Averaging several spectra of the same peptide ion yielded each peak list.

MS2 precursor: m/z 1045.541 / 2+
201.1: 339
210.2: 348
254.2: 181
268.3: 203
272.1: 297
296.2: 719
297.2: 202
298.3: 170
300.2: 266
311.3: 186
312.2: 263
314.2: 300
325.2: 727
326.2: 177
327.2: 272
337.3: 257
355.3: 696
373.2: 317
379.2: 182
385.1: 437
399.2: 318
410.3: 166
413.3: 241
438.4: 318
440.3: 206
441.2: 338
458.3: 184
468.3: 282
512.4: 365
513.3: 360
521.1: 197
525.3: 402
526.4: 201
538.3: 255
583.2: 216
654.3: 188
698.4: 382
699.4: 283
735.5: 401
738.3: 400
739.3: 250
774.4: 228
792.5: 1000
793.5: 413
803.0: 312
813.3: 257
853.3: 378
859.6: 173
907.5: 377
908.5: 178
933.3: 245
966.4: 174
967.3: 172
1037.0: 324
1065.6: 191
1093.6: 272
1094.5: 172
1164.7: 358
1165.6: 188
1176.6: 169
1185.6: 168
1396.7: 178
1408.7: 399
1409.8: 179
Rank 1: LSLATPVDEAWDGPLSL(+6.02)N(+0.98)GK (confidence 0.99)
Modifications: a heavy SILAC label on L17 and deamidation on N18; Formula: C87[13C]6H146N22O32; Monoisotopic mass: 2089.0675 Da; Intensity explained: 40%; Backbone bonds with an ion: 12 of 19; Residues the ladder does not order: L1-S2, P6-V7, D8-E9, P14-L15, L17-K20
Assignments: {"b2": 201.1, "b3-18": 296.2, "b3": 314.2, "y4": 438.4, "a5": 458.3, "b5-18": 468.3, "y5": 525.3, "y10-18^2+": 538.3, "y7": 735.5, "y8-18": 774.4, "y8": 792.5, "y8 isotope": 793.5, "y15^2+": 803.0, "y16^2+": 853.3, "y9": 907.5, "precursor-18^2+": 1037.0, "y10": 1093.6, "y10 isotope": 1094.5, "y11": 1164.7, "y13": 1408.7, "y13 isotope": 1409.8}

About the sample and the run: Sample origin: Escherichia coli. Fragmentation by HCD. Fragment tolerance: 0.5 m/z.